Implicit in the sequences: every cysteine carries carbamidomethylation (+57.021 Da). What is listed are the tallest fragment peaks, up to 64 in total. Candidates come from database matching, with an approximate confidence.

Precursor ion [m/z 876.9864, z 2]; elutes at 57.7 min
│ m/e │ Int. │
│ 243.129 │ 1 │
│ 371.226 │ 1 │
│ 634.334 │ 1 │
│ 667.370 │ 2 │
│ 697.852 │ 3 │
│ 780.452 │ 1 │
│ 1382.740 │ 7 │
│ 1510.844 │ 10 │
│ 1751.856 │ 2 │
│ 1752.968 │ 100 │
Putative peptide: IEKPQALENLEEIVK
Probability correct: 90%
Also possible: none close
Mass error: -4.9 ppm
Intensity explained: 98%
Bonds covered: 5 of 14
Measured neutral mass: 1751.958 Da
Order not shown by the fragments: I1-E2, P4-A6, E8-E12, I13-K15
Fragment ions: y12 1382.74 | y13 1510.84 | b2 243.13 | b3 371.23 | b6 667.37 | b7 780.45 | b12++ 697.85 | y11-H2O++ 634.33 | precursor 1752.97

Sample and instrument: The sample was digested using trypsin.